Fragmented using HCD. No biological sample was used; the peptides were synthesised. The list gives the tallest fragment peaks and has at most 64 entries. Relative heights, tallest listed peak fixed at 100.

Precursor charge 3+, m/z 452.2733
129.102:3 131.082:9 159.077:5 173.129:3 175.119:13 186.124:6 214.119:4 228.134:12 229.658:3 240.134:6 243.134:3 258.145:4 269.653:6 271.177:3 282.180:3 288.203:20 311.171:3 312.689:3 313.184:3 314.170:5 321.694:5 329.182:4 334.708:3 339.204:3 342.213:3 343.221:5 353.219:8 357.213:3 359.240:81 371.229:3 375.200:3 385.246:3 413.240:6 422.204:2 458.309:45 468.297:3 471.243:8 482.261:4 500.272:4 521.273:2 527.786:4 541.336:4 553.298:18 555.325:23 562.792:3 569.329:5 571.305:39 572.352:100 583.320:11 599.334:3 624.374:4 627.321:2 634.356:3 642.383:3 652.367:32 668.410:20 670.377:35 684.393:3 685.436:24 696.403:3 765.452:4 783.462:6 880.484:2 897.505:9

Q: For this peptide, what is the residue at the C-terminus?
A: Arginine (R).

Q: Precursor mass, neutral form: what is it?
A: 1353.798 Da, i.e. (m/z − 1.00728) × 3.

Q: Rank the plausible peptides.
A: EKLEAVLNVALR
Confidence: confident
Close rivals: none in contention

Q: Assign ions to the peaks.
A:
175.119 y1
186.124 int(NV-CO)
214.119 int(NV)
228.134 int(LN)
229.658 y4^2
240.134 b2-H2O
243.134 int(LE)
258.145 b2
271.177 y2-NH3
288.203 y2
314.170 int(LEA)
334.708 y6-NH3^2
342.213 y3-NH3
343.221 y6^2
353.219 b3-H2O
359.240 y3
371.229 b3
413.240 int(LEAV)
458.309 y4
482.261 b4-H2O
500.272 b4
553.298 b5-H2O
555.325 y5-NH3
571.305 b5
572.352 y5
642.383 a6
652.367 b6-H2O
668.410 y6-NH3
670.377 b6
685.436 y6
765.452 b7-H2O
783.462 b7
880.484 b8-NH3
897.505 b8

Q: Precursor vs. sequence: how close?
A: Expected m/z 452.2733; deviation +0.1 ppm.

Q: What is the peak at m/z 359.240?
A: Peak at m/z 359.240, assigned y3: the last 3 residues (ALR), charge 1+.

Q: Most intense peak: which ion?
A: The ion at m/z 572.352 is y5, corresponding to the last 5 residues (NVALR), charge 1+.